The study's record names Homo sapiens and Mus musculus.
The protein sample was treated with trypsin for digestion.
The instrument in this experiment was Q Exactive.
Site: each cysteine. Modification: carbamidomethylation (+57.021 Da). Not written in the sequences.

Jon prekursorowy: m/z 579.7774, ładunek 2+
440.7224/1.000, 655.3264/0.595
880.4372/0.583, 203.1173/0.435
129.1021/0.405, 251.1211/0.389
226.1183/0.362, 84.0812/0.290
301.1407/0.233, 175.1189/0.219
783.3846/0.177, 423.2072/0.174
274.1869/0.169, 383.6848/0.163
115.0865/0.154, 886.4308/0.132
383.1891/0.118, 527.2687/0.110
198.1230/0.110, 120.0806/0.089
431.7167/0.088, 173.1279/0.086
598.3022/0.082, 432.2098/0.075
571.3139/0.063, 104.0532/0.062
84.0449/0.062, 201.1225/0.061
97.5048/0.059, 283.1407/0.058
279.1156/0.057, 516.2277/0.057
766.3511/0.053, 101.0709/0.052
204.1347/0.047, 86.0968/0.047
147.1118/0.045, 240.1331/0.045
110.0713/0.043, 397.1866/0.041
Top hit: FMPQGAGGHTR
Posterior probability: 0.99
Other candidates: none
Chemical formula: C49H75N17O14S; Organism: Homo sapiens; Precursor neutral mass: 1157.540 Da; Order not fixed by the main ion series: F1-M2, G7-T10
Peak assignments: imm Q-NH3 84.0449, imm Q 101.0709, imm M 104.0532, imm H 110.0713, imm F 120.0806, y1 175.1189, int PQ-CO 198.1230, int PQ 226.1183, a2 251.1211, b2 279.1156, int PQG 283.1407, y8-H2O^2 383.1891, y8-NH3^2 383.6848, y9-H2O^2 431.7167, y9-NH3^2 432.2098, y9^2 440.7224, y5 527.2687, y6 598.3022, y7 655.3264, y8-NH3 766.3511, y8 783.3846, y9 880.4372